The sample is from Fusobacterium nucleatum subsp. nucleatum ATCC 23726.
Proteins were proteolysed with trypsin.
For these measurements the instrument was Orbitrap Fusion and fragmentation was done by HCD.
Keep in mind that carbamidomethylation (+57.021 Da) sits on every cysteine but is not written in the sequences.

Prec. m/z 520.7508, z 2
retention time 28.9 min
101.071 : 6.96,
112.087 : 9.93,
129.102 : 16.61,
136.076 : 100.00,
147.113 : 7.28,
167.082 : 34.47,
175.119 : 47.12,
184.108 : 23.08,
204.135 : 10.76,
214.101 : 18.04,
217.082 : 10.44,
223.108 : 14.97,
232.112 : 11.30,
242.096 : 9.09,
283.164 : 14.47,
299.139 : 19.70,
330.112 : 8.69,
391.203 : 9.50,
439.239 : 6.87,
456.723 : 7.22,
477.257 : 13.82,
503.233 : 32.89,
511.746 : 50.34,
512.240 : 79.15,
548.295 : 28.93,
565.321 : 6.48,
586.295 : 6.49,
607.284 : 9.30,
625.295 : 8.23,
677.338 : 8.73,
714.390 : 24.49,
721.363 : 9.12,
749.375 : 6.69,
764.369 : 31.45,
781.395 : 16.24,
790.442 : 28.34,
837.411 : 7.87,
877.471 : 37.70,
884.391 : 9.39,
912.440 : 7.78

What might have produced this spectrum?
QMSEAYRR, probability 95%

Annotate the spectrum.
a1 101.071
immonium R-NH3 112.087
immonium Y 136.076
y1 175.119
internal-SE 217.082
a2 232.112
b2-H2O 242.096
y4^2+ 283.164
b3-NH3 330.112
y6^2+ 391.203
y7^2+ 456.723
y3-NH3 477.257
prec-H2O^2+ 511.746
prec-NH3^2+ 512.240
y4-NH3 548.295
y4 565.321
y5-NH3 677.338
y6-NH3 764.369
y6 781.395
y7 912.440

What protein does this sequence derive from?
Isoleucine--tRNA ligase (ileS, Q8RH47), residues 651 to 658.

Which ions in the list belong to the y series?
y1, y4, y6 and y7.

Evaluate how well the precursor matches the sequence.
Compared with the calculated m/z (520.7507), the error amounts to +0.1 ppm.